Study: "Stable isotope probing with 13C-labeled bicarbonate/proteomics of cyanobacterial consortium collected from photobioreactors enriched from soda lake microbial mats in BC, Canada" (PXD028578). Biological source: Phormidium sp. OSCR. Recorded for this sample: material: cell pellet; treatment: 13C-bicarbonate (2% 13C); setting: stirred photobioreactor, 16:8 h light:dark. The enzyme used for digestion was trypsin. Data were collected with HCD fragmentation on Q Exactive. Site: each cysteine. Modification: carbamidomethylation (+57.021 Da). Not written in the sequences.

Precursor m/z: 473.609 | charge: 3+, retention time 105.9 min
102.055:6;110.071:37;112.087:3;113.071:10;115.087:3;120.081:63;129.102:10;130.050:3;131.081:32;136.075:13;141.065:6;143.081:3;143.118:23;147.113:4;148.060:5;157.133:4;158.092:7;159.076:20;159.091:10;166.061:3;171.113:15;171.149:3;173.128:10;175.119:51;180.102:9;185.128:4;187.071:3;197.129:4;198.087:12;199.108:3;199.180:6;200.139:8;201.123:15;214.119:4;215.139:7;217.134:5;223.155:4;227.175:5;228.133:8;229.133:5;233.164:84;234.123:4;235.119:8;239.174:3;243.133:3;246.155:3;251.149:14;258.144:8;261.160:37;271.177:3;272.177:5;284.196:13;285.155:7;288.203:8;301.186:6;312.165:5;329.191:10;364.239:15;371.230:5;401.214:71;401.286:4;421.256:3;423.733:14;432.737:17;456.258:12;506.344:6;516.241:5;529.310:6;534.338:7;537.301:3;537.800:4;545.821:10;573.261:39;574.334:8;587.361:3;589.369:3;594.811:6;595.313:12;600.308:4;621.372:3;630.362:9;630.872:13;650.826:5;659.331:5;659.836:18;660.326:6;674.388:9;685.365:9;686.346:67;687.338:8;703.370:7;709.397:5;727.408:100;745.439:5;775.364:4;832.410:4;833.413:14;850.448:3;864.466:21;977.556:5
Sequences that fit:
#1 ASGILLHPTSLPGR [near certain]
Molecular formula: C63H107N19O18; Monoisotopic mass: 1417.8041 Da; Bond coverage: 8 of 13; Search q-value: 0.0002; Neutral mass: 1417.805 Da; Stretches of unproven order: G3-L6, S10-L11, P12-G13
Explained peaks: 110.071 imm H, 112.087 imm R-NH3, 131.081 a2, 141.065 b2-H2O, 158.092 y1-NH3, 159.076 b2, 175.119 y1, 198.087 b3-H2O, 258.144 SGI internal, 284.196 GIL internal, 312.165 y3-NH3, 329.191 y3, 371.230 SGIL internal, 423.733 y8-H2O++, 432.737 y8++, 529.310 y5, 537.301 y10-NH3++, 537.800 y10-NH3++ M+1, 545.821 b11++, 630.362 y6, 630.872 y12++, 674.388 y13++, 709.397 y7-H2O, 727.408 y7, 864.466 y8